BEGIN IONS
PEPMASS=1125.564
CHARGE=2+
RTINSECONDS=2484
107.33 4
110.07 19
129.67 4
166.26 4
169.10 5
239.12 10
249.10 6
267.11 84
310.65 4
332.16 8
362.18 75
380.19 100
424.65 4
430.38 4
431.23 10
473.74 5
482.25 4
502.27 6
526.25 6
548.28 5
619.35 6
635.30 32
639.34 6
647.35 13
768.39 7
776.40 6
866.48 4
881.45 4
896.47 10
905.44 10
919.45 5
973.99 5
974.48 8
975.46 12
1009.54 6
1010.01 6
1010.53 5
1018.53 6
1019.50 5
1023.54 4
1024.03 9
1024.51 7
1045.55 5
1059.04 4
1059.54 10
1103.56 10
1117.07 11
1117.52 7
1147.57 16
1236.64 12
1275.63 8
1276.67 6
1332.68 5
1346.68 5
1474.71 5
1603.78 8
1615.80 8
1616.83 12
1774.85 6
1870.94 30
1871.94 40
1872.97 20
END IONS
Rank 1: HEIPAVEELEKGPWPSFVAD 0.99
Mods: none; Elemental formula: C104H152N24O32; Monoisotopic mass: 2249.1004 Da; Matched intensity: 73%; Bonds covered: 13 of 19; Source protein: Dissimilatory sulfite reductase alpha subunit (SAMN02745219_00872, A0A1M6D9M2); Residues: 39-58; Observed mass: 2249.113 Da; Stretches of unproven order: H1-E2, P4-A5, P13-W14, P15-F17, V18-A19
Fragment annotation: {"635.30": "y6", "975.46": "y9", "1103.56": "y10", "1474.71": "y13", "1603.78": "y14", "1870.94": "y17", "267.11": "b2", "380.19": "b3", "548.28": "b5", "647.35": "b6", "776.40": "b7", "905.44": "b8", "1018.53": "b9", "1147.57": "b10", "1332.68": "b12", "1615.80": "b14", "973.99": "b17 2+", "1059.04": "b19 2+", "249.10": "b2-H2O", "362.18": "b3-H2O", "239.12": "a2", "619.35": "a6", "169.10": "internal PA", "332.16": "internal PSF", "431.23": "internal PSFV", "502.27": "internal PSFVA", "526.25": "internal PAVEE", "639.34": "internal PAVEEL", "110.07": "Imm-H", "1059.54": "b19 2+ iso1", "1871.94": "y17 iso1"}

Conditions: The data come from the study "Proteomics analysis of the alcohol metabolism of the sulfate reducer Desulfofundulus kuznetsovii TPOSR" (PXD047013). The material is from Desulfofundulus sp. TPOSR. Sample conditions: strain: TPOSR (DSM 110707); genome: GCF_011393055.1; material: cells; treatment: methanol (20 mM) as electron donor; time: mid-exponential phase. The digestion used trypsin. Tandem mass spectra were obtained on Orbitrap Exploris 480 by means of HCD fragmentation.